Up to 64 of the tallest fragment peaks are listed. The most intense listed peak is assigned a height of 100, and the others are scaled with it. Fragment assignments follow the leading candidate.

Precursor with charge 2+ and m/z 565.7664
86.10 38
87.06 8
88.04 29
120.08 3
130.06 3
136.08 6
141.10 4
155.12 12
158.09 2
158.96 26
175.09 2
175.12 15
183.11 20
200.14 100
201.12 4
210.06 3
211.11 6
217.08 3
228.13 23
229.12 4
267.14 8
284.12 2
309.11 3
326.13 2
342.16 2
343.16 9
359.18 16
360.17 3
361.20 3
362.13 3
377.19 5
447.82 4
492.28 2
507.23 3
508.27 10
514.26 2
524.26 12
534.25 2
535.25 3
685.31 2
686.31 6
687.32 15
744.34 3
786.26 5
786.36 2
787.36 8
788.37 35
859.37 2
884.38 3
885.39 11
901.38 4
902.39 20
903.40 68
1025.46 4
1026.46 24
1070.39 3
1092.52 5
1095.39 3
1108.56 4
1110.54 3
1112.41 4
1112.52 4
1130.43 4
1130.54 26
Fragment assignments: 175.12 is y1, 377.19 is y2, 524.26 is y3, 687.32 is y4, 788.37 is y5, 903.40 is y6, 228.13 is b2, 343.16 is b3, 158.09 is y1-NH3, 359.18 is y2-H2O, 360.17 is y2-NH3, 507.23 is y3-NH3, 885.39 is y6-H2O, 211.11 is b2-NH3, 326.13 is b3-NH3, 87.06 is a1, 200.14 is a2, 201.12 is internal LD-CO, 217.08 is internal DT, 229.12 is internal LD, 86.10 is L/I immonium, 88.04 is D immonium, 120.08 is F immonium, 136.08 is Y immonium
Putative peptide: NLDTYFW(+15.99)R (likely, 75%)
Neutral mass: 1129.518 Da

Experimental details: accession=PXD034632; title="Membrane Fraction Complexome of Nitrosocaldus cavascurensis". The biological source of the sample is Candidatus Nitrosocaldus cavascurensis. Sample conditions: material: cell membrane fraction; medium: freshwater medium with 1 mM ammonium chloride and 1 mM pyruvate; setting: bioreactor batch culture at 68 °C, pH 7.0; extract: n-dodecyl-beta-D-maltoside solubilized membrane proteins, blue-native PAGE gel bands. The proteins had been digested by trypsin. Instrument of acquisition: Q Exactive HF. These are deconvoluted peaks, so an ion of higher charge, the precursor included, can appear at its 1+ m/z.